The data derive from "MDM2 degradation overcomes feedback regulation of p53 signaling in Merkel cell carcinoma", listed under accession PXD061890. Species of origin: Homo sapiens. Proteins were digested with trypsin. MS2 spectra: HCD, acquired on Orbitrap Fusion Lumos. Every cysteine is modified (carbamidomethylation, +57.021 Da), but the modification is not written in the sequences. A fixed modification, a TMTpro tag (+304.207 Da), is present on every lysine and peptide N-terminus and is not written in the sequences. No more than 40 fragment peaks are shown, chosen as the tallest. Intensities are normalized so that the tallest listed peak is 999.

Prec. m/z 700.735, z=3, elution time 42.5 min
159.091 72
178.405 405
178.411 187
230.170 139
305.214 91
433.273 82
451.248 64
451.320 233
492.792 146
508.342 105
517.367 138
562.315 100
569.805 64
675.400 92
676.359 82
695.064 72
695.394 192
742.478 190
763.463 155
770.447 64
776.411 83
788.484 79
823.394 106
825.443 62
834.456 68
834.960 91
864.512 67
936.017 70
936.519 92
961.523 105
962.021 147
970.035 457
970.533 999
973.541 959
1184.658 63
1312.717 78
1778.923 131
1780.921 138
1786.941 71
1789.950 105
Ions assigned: 305.214: whole tag | 433.273: b1 | 451.320: y1 | 562.315: b2 | 675.400: b3 | 695.064: p-NH3³⁺ | 788.484: b4 | 1184.658: y8 | 1312.717: y9
Suggested sequence: QELIQAEIQNGVK with a sodium ion in place of a proton (+21.982 Da); the site is not settled
Estimated probability: 0.40
Alternative assignments: none